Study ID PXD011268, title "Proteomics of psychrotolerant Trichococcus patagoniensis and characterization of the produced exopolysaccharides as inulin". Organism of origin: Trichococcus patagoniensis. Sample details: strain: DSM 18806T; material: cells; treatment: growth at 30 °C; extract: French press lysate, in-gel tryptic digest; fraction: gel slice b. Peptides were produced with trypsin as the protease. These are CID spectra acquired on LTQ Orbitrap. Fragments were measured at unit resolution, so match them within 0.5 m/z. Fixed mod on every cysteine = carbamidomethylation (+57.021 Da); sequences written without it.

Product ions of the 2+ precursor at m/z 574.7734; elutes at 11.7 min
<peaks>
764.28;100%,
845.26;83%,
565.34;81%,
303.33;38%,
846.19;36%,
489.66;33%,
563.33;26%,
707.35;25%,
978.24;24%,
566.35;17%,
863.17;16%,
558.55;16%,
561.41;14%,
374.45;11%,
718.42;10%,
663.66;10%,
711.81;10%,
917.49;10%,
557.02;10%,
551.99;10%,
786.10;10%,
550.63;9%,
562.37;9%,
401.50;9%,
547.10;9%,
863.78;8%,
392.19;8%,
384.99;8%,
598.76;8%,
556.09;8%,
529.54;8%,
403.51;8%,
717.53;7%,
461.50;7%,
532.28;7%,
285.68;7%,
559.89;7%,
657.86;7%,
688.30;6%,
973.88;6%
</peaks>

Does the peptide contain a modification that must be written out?
Yes. To be listed: oxidation on M7.

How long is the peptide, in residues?
11 residues long.

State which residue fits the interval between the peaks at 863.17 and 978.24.
The observed gap, 115.07, agrees with the residue mass of aspartate (D), 115.03.

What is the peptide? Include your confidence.
AVDVGQM(+15.99)EAGR
How sure: 0.99

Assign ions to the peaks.
303.33	y3
384.99	b4
489.66	y9^2
565.34	parent-H2O^2
707.35	y6
764.28	y7
863.17	y8
917.49	b9
978.24	y9

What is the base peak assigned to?
m/z 764.28 is due to y7, that is, the last 7 residues (GQMEAGR), charge 1+.

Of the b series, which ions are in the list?
b4 and b9.

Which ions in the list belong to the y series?
y3, y6, y7, y8 and y9.